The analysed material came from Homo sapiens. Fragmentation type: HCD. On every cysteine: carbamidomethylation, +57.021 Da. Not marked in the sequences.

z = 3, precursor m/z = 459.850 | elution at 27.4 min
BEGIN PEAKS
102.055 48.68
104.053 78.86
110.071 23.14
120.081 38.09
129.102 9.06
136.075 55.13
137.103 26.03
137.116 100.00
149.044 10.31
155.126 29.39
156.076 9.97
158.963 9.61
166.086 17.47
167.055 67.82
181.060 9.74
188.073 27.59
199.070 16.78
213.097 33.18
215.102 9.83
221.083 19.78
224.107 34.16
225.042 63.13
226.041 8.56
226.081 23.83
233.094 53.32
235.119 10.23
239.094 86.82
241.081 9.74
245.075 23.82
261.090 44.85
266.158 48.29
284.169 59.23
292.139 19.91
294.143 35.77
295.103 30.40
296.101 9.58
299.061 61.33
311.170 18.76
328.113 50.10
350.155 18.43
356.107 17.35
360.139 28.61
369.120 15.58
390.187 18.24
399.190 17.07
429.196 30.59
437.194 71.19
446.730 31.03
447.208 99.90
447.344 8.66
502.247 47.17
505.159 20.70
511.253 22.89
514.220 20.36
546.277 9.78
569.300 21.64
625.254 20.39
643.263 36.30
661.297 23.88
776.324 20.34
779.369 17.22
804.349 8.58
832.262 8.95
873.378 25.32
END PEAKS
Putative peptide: MEEDPDDVPHGH, probability 0.99
Modified residues: none | Chemical formula: C56H80N16O23S | Calculated mass: 1376.5303 Da | Explained intensity: 36% | Bond coverage: 9 of 11 | Organism: Homo sapiens | Precursor neutral mass: 1376.528 Da
Ion assignments: 102.06: E immonium | 104.05: M immonium | 110.07: H immonium | 156.08: y1 | 213.10: y2 | 224.11: y4^2 | 233.09: a2 | 261.09: b2 | 292.14: PHG internal | 328.11: DPD internal | 350.16: y3 | 429.20: y4-18 | 437.19: y8^2 | 447.21: y4 | 505.16: b4 | 546.28: y5 | 661.30: y6 | 776.32: y7 | 832.26: b7 | 873.38: y8